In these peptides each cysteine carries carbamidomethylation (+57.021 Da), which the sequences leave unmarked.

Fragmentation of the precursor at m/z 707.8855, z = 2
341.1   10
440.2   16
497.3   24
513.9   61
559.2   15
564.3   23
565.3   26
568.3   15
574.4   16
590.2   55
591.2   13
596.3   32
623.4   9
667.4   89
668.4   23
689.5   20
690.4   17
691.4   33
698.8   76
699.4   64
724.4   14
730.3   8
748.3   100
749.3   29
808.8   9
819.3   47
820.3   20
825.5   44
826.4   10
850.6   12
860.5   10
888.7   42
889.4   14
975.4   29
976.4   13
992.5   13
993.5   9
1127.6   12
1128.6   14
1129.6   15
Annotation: y6+ 590.2, y7+ 691.4, y8+ 748.3, y9+ 819.3, y11+ 975.4, b4+ 341.1, b5+ 440.2, b6+ 497.3, b7+ 596.3, b8+ 667.4, b9+ 724.4, b10+ 825.5, y8-H2O+ 730.3, y13-H2O+ 1127.6, a7+ 568.3, prec-H2O++ 698.8, y6+ M+1 591.2, b8+ M+1 668.4, y8+ M+1 749.3, y9+ M+1 820.3, b10+ M+1 826.4, y11+ M+1 976.4
Proposed sequence: AVVAVGVAGTPSSSGR
Match probability: 90%
Precursor error: -0.8 ppm | Intensity explained: 65% | Bond coverage: 7 of 15 | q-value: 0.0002 | Species: Chlamydomonas reinhardtii | Neutral mass: 1413.756 Da | Residues whose order the peaks leave open: A1-A4, P11-R16

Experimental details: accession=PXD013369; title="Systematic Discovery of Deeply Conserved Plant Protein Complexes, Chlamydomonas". Organism of origin: Chlamydomonas reinhardtii. Sample conditions: run type: fraction series; strain: UTEX 2337 (cell wall-less); material: whole cells; extract: nuclear extract (CelLytic PN kit); method: size exclusion fractionation (BioSep-SEC-s4000), Orbitrap Fusion; fraction: 14. Peptides were generated by digestion with trypsin. Fragment m/z values are accurate only to about 0.5.